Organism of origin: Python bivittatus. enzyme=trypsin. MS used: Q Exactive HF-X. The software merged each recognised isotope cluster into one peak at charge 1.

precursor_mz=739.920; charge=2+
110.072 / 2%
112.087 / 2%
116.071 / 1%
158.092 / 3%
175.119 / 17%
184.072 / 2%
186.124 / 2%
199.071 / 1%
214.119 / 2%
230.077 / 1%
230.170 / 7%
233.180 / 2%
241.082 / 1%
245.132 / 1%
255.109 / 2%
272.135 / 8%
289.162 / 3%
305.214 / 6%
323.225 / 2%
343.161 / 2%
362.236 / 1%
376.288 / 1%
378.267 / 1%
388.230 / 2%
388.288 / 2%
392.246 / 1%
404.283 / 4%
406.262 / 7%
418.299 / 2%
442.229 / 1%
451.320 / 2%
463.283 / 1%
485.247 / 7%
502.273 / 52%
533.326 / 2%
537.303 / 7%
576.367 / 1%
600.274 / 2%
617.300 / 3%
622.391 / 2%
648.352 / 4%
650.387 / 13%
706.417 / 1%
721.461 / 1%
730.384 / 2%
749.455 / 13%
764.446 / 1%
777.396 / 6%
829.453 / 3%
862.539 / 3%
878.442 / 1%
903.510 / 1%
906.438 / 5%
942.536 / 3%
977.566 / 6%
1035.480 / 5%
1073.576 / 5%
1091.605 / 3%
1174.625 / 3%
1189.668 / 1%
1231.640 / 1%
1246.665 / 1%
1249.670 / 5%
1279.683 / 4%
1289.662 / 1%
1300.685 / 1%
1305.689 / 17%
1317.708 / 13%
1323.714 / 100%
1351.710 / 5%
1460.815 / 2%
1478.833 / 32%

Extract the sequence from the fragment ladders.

Converting the precursor at m/z 739.920 (2+) to neutral mass gives 1477.825 Da.

y ions in order from the C-terminus, measured from water plus a proton (19.018):
y1 175.119: +156.101 = R
y2 289.162: +114.043 = N
y3 388.230: +99.068 = V
y4 502.273: +114.043 = N
y5 617.300: +115.027 = D
y6 730.384: +113.084 = L/I
y7 829.453: +99.069 = V
y8 942.536: +113.083 = L/I
y9 1073.576: +131.040 = M
Whole peptide (MH+) minus the last y ion: 405.26 = T with the terminal +304.21

We read the b series from the N-terminus, starting from a proton (1.007):
b1 406.262: +405.255 = T with the terminal +304.21
b2 537.303: +131.041 = M
b3 650.387: +113.084 = L/I
b4 749.455: +99.068 = V
b5 862.539: +113.084 = L/I
b6 977.566: +115.027 = D
b7 1091.605: +114.039 = N
Subtracting water and the last b ion from MH+: 369.22 = residues not identified by this step

Sequence matched: [+304.2071]-TMLVIDNVNR (theoretical mass 1477.825 Da). The mass differences alone cannot distinguish L from I.

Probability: 99%
Peak identities:
112.09  Imm-R-NH3
158.09  y1-NH3
175.12  y1
272.14  y2-NH3
289.16  y2
305.21  cleaved tag
343.16  internal IDN
378.27  a1
388.23  y3
406.26  b1
442.23  internal VIDN
485.25  y4-NH3
502.27  y4
537.30  b2
600.27  y5-NH3
617.30  y5
622.39  a3
650.39  b3
721.46  a4
730.38  y6
749.46  b4
829.45  y7
862.54  b5
942.54  y8
977.57  b6
1073.58  y9
1091.61  b7
1478.83  parent